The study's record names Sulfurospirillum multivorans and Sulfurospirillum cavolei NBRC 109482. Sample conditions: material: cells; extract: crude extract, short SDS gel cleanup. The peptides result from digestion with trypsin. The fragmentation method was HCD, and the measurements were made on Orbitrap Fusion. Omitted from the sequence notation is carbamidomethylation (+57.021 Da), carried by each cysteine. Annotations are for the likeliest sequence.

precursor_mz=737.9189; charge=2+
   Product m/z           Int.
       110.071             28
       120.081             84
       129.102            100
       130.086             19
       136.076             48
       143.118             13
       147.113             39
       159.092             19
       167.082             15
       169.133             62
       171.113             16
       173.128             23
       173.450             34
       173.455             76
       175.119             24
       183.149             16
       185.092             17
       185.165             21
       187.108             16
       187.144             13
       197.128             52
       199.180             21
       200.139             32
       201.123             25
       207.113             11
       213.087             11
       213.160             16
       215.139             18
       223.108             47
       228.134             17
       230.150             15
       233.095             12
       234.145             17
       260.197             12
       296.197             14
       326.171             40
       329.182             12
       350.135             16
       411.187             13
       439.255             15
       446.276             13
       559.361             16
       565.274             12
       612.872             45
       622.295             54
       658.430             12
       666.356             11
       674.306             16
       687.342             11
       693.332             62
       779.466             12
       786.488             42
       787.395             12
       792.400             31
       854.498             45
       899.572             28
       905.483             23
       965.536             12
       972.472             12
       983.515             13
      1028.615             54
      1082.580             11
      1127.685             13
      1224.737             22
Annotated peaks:
147.113,y1 +K
260.197,y2 +L
446.276,y3 +W
559.361,y4 +L
658.430,y5 +V
786.488,y7 +GA
899.572,y8 +L
1028.615,y9 +E
1127.685,y10 +V
1224.737,y11 +P
612.872,y11²⁺
129.102,y1-H2O
130.086,y1-NH3
233.095,b2-H2O
223.108,a2
228.134,int(GAV)
326.171,int(PVE)
439.255,int(PVEL)
136.076,imm Y
159.092,imm W
Ranking:
#1 SYPVELGAVLWLK: very strong
Modified residues: none; Elemental formula: C72H111N15O18; Theoretical neutral mass: 1473.8232 Da; Explained intensity: 36%; Bond coverage: 10 of 12; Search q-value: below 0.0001